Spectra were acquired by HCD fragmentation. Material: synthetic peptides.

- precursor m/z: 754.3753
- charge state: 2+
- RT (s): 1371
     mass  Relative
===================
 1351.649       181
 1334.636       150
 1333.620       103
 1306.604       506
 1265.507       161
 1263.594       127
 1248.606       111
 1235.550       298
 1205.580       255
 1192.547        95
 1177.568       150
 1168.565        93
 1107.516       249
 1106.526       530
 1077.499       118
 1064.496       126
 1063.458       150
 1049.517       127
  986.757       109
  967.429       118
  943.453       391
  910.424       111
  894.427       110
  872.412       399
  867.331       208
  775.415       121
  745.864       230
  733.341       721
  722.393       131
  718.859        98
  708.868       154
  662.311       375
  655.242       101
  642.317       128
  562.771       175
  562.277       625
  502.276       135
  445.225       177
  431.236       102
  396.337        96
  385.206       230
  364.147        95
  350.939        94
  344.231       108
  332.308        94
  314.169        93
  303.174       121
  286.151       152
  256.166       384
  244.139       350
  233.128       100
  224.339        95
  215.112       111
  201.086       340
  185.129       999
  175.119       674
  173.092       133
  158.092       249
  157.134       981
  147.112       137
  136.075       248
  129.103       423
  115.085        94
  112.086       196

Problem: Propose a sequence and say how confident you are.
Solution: ALAEYARAC[+57.0215]AQAGR 0.99

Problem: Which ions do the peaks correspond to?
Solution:
m/z 185.129: b2+
m/z 157.134: a2+
m/z 733.341: y7+
m/z 175.119: y1+
m/z 562.277: y10++
m/z 1106.526: y10-NH3+
m/z 1306.604: y12-NH3+
m/z 872.412: y8-NH3+
m/z 943.453: y9-NH3+
m/z 256.166: b3+
m/z 662.311: y6+
m/z 201.086: internal AE
m/z 1235.550: y11-NH3+
m/z 1205.580: b11+
m/z 158.092: y1-NH3+
m/z 136.075: imm. Y
m/z 385.206: b4+
m/z 745.864: precursor-NH3++
m/z 112.086: imm. R-NH3
m/z 445.225: y8++
m/z 286.151: y3-NH3+
m/z 502.276: y5+
m/z 173.092: internal AE-CO
m/z 1049.517: a10+
m/z 775.415: b7+
m/z 303.174: y3+
m/z 1077.499: b10+
m/z 215.112: y2-NH3+
m/z 1333.620: b13+
m/z 431.236: y4+
m/z 718.859: y13++
m/z 314.169: internal LAE

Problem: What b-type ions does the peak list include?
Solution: b2, b3, b4, b7, b10, b11 and b13.

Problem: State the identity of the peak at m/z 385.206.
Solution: The signal at m/z 385.206 is annotated b4+: the first 4 residues (ALAE), charge 1+.